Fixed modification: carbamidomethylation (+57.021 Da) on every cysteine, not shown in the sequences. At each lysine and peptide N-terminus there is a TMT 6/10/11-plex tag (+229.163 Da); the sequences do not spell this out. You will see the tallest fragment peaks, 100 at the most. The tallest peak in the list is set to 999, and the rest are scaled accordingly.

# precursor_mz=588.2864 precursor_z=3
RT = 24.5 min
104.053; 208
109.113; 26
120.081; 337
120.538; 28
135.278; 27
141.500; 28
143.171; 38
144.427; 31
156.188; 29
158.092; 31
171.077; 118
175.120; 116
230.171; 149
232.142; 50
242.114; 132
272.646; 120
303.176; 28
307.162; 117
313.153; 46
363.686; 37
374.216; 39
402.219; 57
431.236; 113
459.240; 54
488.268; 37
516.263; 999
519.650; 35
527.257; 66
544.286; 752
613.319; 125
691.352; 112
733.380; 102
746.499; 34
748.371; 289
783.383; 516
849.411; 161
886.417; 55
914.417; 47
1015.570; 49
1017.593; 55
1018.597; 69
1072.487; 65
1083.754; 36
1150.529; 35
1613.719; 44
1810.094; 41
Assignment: GDGGPP(ox)GMTGFP(ox)GAAGR (0.75)
Precursor neutral mass: 1761.837 Da
Assignments: imm. M 104.053; imm. F 120.081; y1-NH3 158.092; internal P(ox)G 171.077; y1 175.120; intact tag 230.171; y2 232.142; internal P(ox)GA 242.114; y6++ 272.646; y3 303.176; internal P(ox)GAA 313.153; y4 374.216; b2 402.219; y5 431.236; b3 459.240; a4 488.268; b4 516.263; y6-NH3 527.257; y6 544.286; b5 613.319; y7 691.352; y8 748.371; b7 783.383; y9 849.411; b8 914.417; b10 1072.487; y12 1150.529

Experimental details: Organism: Homo sapiens. Conditions of this sample: run type: fraction series; material: synovial tissue; mixed groups: rheumatoid arthritis pools and osteoarthritis pools; extract: high pH reversed-phase peptide fraction. The digest was prepared with trypsin. The peptide ions were fragmented by HCD; the mass spectrometer was Q Exactive.